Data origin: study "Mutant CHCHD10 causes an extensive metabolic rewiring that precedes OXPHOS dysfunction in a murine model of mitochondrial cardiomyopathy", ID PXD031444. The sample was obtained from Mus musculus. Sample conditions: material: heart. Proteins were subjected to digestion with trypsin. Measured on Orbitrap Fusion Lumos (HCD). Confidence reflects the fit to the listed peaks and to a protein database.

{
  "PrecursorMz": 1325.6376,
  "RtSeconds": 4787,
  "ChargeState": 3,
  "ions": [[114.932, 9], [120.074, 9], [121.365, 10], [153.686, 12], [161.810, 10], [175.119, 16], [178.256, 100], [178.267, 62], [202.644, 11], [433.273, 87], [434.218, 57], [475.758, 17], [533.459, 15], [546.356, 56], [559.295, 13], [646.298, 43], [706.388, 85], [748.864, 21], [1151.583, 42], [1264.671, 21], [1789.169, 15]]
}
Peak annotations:
y1 175.12
b1 433.27
y3 434.22
b2 546.36
y5 646.30
b3 706.39
y9++ 748.86
b8 1151.58
b9 1264.67
Best candidate: (tmtpro)-QIC(cam)PFGSGIIVGPDDSAVDMDEC(cam)K(tmtpro)EPDVC(cam)R
P(correct): 0.90
Molecular formula: C155[13C]14H270N40[15N]4O57S4
Calculated monoisotopic mass: 3973.8815 Da
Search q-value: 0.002
Protein: Fibrillin-1 (Fbn1, Q61554)
Residues: 2111-2140
Taxon: Mus musculus
Observed mass: 3973.891 Da